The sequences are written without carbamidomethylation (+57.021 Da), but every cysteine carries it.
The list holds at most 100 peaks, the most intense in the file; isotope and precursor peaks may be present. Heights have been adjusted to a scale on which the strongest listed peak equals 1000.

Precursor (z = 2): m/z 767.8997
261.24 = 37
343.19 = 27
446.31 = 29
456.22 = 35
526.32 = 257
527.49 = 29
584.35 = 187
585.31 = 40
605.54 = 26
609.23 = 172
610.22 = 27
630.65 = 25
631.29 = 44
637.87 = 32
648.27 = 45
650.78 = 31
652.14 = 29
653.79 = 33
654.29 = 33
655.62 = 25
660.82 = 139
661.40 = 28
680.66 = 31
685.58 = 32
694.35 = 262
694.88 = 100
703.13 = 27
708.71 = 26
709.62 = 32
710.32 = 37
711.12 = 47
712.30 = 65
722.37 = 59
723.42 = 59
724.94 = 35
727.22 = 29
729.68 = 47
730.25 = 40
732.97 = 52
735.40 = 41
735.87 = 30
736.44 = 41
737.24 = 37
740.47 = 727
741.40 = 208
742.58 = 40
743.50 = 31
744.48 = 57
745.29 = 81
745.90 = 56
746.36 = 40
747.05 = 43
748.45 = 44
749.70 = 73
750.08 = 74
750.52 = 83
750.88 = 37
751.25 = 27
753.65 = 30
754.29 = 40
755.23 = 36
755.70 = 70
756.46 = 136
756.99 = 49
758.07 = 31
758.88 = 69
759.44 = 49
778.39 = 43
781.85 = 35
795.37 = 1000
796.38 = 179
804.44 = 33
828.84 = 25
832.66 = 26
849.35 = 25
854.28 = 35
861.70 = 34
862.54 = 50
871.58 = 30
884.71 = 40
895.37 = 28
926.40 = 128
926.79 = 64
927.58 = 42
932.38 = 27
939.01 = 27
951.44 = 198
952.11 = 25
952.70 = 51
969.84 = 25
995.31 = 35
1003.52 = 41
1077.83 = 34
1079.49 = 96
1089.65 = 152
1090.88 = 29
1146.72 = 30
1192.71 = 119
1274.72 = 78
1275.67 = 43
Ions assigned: 261.24 y2 | 446.31 y4 | 609.23 y5 | 795.37 y6 | 951.44 y8 | 1079.49 y9 | 1192.71 y10 | 660.82 y11²⁺ | 343.19 b3 | 456.22 b4 | 584.35 b5 | 740.47 b7 | 926.40 b8 | 1089.65 b9 | 1146.72 b10 | 1274.72 b11 | 694.35 b12²⁺ | 778.39 y6-NH3 | 722.37 b7-H2O | 723.42 b7-NH3 | 585.31 b5 isotope | 610.22 y5 isotope | 741.40 b7 isotope | 796.38 y6 isotope | 1275.67 b11 isotope
Possible sequences:
1. DVKIQGVWYGQLE (prob. 0.50)
2. DVKIQGVWYGQIE (prob. 0.50)
I/L variants: identical fragment masses.

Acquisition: This sample is of Arabidopsis thaliana origin. Recorded for this sample: strain: Col-0; material: seedlings; time: 12 days growth; extract: Strep-Tactin affinity purification of TST-AGO1 complexes. The protein sample was treated with trypsin for digestion. How were the spectra acquired? On Orbitrap Fusion, using CID. Fragment m/z values are accurate only to about 0.5.